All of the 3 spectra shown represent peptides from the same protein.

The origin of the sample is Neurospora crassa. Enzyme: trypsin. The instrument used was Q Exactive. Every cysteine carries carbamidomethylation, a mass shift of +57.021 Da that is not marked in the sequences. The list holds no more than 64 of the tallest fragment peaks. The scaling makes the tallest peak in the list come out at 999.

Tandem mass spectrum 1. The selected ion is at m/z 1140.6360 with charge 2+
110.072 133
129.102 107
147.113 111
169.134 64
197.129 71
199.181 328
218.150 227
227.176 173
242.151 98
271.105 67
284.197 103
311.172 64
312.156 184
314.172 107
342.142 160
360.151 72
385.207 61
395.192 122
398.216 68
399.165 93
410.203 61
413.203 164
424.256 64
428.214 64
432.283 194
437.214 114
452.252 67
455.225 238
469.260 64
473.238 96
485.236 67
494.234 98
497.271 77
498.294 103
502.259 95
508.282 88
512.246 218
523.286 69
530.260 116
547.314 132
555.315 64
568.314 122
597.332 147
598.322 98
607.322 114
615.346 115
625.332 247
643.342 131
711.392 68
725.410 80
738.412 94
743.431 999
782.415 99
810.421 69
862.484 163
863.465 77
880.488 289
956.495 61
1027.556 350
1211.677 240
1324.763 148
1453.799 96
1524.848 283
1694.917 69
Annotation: y1 147.113 | y2 218.150 | y4 432.283 | y5 547.314 | y7 743.431 | y8 880.488 | y9 1027.556 | y11 1211.677 | y12 1324.763 | y13 1453.799 | y14 1524.848 | b2 227.176 | b3 284.197 | b8 643.342 | y1-H2O 129.102 | y8-H2O 862.484 | y8-NH3 863.465 | y11-H2O++ 597.332 | b6-H2O 497.271 | b7-H2O 568.314 | b8-H2O 625.332 | b9-H2O 738.412 | a2 199.181 | a8 615.346 | internal PV-CO 169.134 | internal PV 197.129 | internal AGI 242.151 | internal PVD 312.156 | internal IAE 314.172 | internal AELA 385.207 | internal IFH 398.216 | internal PVDT 413.203 | immonium H 110.072
Ranked matches:
- LLGSGSAGIAELAIFHPVDTIAK (high, 99%)

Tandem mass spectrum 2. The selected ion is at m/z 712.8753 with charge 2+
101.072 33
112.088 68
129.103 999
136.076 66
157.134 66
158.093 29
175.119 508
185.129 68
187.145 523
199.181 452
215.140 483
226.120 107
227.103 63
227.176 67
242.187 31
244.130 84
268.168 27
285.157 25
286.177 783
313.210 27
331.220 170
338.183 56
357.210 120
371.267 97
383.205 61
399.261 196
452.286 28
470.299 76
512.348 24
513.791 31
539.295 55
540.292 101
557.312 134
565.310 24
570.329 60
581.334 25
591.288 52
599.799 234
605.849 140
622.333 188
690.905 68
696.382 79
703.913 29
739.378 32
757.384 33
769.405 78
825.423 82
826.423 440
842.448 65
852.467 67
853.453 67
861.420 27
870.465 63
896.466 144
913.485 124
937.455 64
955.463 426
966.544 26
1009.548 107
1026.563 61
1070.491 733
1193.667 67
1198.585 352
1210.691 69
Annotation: y1 175.119 | y2 338.183 | y4 565.310 | y5 622.333 | y6 769.405 | y7 826.423 | y8 955.463 | y9 1070.491 | y10 1198.585 | y10++ 599.799 | b2 227.176 | b4 470.299 | y1-NH3 158.093 | y8-H2O 937.455 | y10-NH3++ 591.288 | b4-H2O 452.286 | b5-H2O 581.334 | b8-H2O 842.448 | a2 199.181 | internal IK 242.187 | internal KD 244.130 | internal GNL 285.157 | immonium R-NH3 112.088 | immonium Y 136.076
Ranked matches:
- IIKDEGFGNLYR (fairly high, 90%)

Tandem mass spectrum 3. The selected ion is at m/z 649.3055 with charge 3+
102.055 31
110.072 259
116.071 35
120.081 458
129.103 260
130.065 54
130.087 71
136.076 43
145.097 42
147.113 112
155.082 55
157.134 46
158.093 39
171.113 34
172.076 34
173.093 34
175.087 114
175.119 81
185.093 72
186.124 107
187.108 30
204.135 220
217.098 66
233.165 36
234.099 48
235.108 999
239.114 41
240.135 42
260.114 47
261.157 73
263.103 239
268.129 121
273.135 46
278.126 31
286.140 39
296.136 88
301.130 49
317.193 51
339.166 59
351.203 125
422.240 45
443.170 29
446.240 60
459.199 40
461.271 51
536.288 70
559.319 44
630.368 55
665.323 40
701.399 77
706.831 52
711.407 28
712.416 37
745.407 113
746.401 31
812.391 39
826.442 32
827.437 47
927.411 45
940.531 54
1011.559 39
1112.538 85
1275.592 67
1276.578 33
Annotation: y1 147.113 | y2 204.135 | y3 351.203 | y4 422.240 | y5 536.288 | y6 665.323 | y7 812.391 | y8 927.411 | y10 1112.538 | y11 1275.592 | y12++ 706.831 | b2 263.103 | y1-H2O 129.103 | y1-NH3 130.087 | y2-H2O 186.124 | y2-NH3 187.108 | a2 235.108 | internal LG 171.113 | internal TH 239.114 | internal HY-CO 273.135 | internal GTH-H2O 278.126 | internal GTH 296.136 | internal HY 301.130 | internal GTHY 459.199 | immonium E 102.055 | immonium H 110.072 | immonium F 120.081 | immonium Y 136.076
Ranked matches:
- DFLGTHYGKDFENAFGK (high, 99%)

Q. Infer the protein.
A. Mitochondrial carrier protein (NCU03561, Q1K4V9).

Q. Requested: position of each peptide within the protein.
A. LLGSGSAGIAELAIFHPVDTIAK (18-40), DFLGTHYGKDFENAFGK (102-118), IIKDEGFGNLYR (165-176).

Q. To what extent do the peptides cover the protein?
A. The peptides include 52 of the 304 residues of the protein (17%).